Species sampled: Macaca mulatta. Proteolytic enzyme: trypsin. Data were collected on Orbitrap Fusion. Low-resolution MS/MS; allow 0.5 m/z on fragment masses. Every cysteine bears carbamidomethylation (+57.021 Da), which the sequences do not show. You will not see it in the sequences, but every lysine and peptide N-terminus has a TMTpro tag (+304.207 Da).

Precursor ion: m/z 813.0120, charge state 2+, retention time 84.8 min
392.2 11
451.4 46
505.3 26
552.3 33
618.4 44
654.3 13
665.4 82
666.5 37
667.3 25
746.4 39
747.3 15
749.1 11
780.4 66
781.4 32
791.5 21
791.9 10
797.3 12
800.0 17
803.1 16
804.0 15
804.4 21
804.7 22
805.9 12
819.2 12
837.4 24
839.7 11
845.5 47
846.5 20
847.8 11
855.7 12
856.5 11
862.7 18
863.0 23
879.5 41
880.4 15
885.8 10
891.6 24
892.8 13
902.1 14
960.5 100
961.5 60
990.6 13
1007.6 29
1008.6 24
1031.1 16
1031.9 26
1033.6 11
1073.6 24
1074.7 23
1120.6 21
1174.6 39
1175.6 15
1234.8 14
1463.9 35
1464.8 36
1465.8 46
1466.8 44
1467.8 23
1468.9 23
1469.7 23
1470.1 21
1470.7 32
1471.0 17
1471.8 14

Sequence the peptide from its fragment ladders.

Neutral precursor mass: 1624.009 Da, from m/z 813.0120 at charge 2+.

The y series goes from the C-terminus, and its starting value is water plus a proton (19.018):
y1 451.4: +432.4 = K(+304.21)
y2 552.3: +100.9 = T
y3 665.4: +113.1 = L/I
y4 780.4: +115.0 = D
y5 879.5: +99.1 = V
y6 1007.6: +128.1 = Q
y7 1120.6: +113.0 = L/I
Interval from the last y ion to the full peptide (MH+): 504.4 = perhaps A + E, or L/I + S, or T + V, after taking off the terminal +304.21 (order unknown)

b ladder as read from the N-terminus, with a proton (1.007) as the base:
b1 392.2: +391.2 = S with the terminal +304.21
b2 505.3: +113.1 = L/I
b3 618.4: +113.1 = L/I
b4 746.4: +128.0 = Q
b5 845.5: +99.1 = V
b6 960.5: +115.0 = D
b7 1073.6: +113.1 = L/I
b8 1174.6: +101.0 = T
(MH+ - H2O) less the final b ion: 432.4 = K(+304.21)

The peptide in the match is SLLQVDLTK, at 1624.006 Da by calculation. Telling L from I takes more than these masses.

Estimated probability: 0.99
Identified fragments:
mz,ion
960.5,b6
665.4,y3
780.4,y4
961.5,b6 iso1
845.5,b5
451.4,y1
618.4,b3
879.5,y5
746.4,b4
1174.6,b8
666.5,y3 iso1
552.3,y2
781.4,y4 iso1
1007.6,y6
505.3,b2
1073.6,b7
1120.6,y7
846.5,b5 iso1
1175.6,b8 iso1
880.4,y5 iso1
747.3,b4 iso1
392.2,b1